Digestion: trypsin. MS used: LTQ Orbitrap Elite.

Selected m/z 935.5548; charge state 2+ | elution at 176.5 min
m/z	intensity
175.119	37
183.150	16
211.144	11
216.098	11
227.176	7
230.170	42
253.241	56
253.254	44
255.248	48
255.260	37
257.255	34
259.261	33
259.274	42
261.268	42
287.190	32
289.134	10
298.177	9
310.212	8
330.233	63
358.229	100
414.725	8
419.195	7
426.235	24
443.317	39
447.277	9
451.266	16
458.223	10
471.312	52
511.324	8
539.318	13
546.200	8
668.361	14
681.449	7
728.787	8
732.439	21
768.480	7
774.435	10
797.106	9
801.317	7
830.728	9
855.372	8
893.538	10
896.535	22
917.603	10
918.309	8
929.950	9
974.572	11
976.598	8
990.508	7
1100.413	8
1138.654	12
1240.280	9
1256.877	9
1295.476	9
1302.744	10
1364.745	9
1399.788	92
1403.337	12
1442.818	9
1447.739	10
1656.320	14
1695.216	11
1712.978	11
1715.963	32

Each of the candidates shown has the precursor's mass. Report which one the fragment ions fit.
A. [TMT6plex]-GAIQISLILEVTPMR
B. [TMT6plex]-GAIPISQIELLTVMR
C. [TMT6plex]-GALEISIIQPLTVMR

B
The counts of b and y ions that match are 5 for A, 12 for B and 5 for C.

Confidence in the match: 0.99
Identified fragments: 175.119 (y1) | 732.439 (y6) | 974.572 (y8) | 1302.744 (y11) | 1399.788 (y12) | 287.190 (b1) | 358.229 (b2) | 471.312 (b3) | 681.449 (b5) | 768.480 (b6) | 896.535 (b7) | 1138.654 (b9) | 289.134 (y2-NH3) | 330.233 (a2) | 443.317 (a3) | 298.177 (int(PIS)) | 426.235 (int(PISQ)) | 458.223 (int(SQIE)) | 539.318 (int(PISQI)) | 668.361 (int(PISQIE)) | 230.170 (tag ion)